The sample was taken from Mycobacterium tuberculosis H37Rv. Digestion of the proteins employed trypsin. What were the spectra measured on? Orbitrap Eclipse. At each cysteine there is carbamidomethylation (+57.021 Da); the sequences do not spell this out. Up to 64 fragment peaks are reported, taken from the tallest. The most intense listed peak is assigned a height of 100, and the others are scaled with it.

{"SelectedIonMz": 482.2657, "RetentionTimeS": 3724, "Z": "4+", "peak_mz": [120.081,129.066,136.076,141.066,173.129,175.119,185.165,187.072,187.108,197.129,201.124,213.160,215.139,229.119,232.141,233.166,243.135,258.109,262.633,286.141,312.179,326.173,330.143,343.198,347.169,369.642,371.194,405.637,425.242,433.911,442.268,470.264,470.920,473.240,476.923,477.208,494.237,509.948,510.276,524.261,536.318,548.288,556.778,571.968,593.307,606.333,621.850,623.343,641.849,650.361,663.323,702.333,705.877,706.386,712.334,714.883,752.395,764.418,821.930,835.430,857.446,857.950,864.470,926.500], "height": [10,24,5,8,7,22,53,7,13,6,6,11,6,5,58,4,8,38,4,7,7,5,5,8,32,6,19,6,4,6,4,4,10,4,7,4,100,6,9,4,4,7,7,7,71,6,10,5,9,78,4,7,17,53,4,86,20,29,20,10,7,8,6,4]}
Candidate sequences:
1) LVADVEGGNKQLEELRR | near certain, 99%
Molecular formula: C81H140N26O28 | Calculated monoisotopic mass: 1925.0330 Da | Precursor mass error: +0.3 ppm | Matched intensity: 40% | Backbone bonds with an ion: 8 of 16 | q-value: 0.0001 | Taxon: Mycobacterium tuberculosis | Neutral mass: 1925.034 Da
Ions assigned:
175.12 y1 +R
536.32 y8^2+
621.85 y10^2+ +GN
650.36 y11^2+ +G
433.91 y11^3+
714.88 y12^2+ +E
476.92 y12^3+
764.42 y13^2+ +V
509.95 y13^3+
821.93 y14^2+ +D
548.29 y14^3+
857.45 y15^2+ +A
571.97 y15^3+
213.16 b2 +LV
926.50 y7-17
641.85 y11-17^2+
705.88 y12-18^2+
185.17 a2
286.14 int VAD
371.19 int QLE
857.95 y15^2+ 13C